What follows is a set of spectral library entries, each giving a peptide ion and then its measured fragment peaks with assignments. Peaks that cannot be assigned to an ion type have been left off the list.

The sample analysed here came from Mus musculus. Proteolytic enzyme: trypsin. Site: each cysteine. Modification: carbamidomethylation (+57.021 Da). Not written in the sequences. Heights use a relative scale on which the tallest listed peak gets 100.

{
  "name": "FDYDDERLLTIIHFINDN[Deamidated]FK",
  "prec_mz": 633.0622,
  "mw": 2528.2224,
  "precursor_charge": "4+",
  "mz_array": [110.071, 120.081, 129.102, 130.086, 136.076, 147.113, 235.107, 251.102, 257.139, 263.102, 276.171, 279.098, 285.134, 294.181, 345.103, 398.220, 409.208, 518.248, 625.340, 638.279, 702.025, 751.362, 756.383, 794.727, 816.406, 898.430, 1035.491, 1148.577],
  "intensity_array": [25.3, 100.0, 11.0, 6.3, 12.7, 10.3, 14.0, 4.4, 1.4, 10.4, 2.6, 1.6, 2.8, 23.6, 1.9, 2.3, 2.9, 8.7, 2.7, 4.4, 1.8, 8.0, 5.1, 4.7, 2.0, 13.8, 8.7, 2.2],
  "ann": ["immonium H", "immonium F", "y1-H2O", "y1-NH3", "immonium Y", "y1", "a2", "DY-CO internal", "HF-CO internal", "b2", "y2-H2O", "DY internal", "HF internal", "y2", "NDN[Deamidated] internal", "IHF internal", "y3", "y8²⁺", "y15³⁺", "y5", "y17³⁺", "y6", "y18³⁺", "y19³⁺", "b13²⁺", "y7", "y8", "y9"]
}
Match probability: 0.98

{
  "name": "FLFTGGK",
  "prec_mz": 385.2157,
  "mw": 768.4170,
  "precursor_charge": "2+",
  "mz_array": [120.081, 129.102, 130.086, 147.113, 204.135, 216.099, 233.165, 243.145, 244.129, 261.156, 344.193, 345.176, 362.203, 622.354],
  "intensity_array": [100.0, 18.1, 3.9, 9.0, 1.0, 1.8, 4.4, 1.6, 3.6, 17.2, 1.9, 2.6, 19.6, 11.2],
  "ann": ["immonium F", "y1-H2O", "y1-NH3", "y1", "y2", "TGG internal", "a2", "b2-H2O", "y3-NH3", "b2", "y4-H2O", "y4-NH3", "y4", "y6"]
}
Match probability: 0.98

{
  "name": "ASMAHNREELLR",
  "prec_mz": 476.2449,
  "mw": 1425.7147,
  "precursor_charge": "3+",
  "mz_array": [104.053, 110.071, 112.087, 131.081, 158.092, 159.076, 175.119, 191.085, 209.104, 219.080, 272.106, 288.203, 290.115, 379.875, 401.286, 408.242, 423.555, 452.565, 456.749, 465.261, 470.241, 525.278, 530.331, 533.790, 560.795, 569.309, 626.316, 634.829, 659.372, 669.340, 669.834, 678.345, 912.487],
  "intensity_array": [25.1, 12.6, 1.8, 17.5, 2.9, 12.0, 21.4, 9.2, 4.3, 5.7, 8.5, 2.5, 3.6, 11.5, 6.5, 3.3, 12.5, 19.6, 2.2, 22.4, 3.6, 12.0, 3.8, 52.4, 9.3, 100.0, 6.8, 71.4, 3.7, 6.0, 7.1, 58.3, 5.9],
  "ann": ["immonium M", "immonium H", "immonium R-NH3", "a2", "y1-NH3", "b2", "y1", "SM-CO internal", "AH internal", "SM internal", "b3-H2O", "y2", "b3", "y9³⁺", "y3", "y6²⁺", "y10³⁺", "y11³⁺", "y7-NH3²⁺", "y7²⁺", "parent-H2O³⁺", "y8-NH3²⁺", "y4", "y8²⁺", "y9-NH3²⁺", "y9²⁺", "y10-NH3²⁺", "y10²⁺", "y5", "y11-H2O²⁺", "y11-NH3²⁺", "y11²⁺", "y7-NH3"]
}
Match probability: 0.99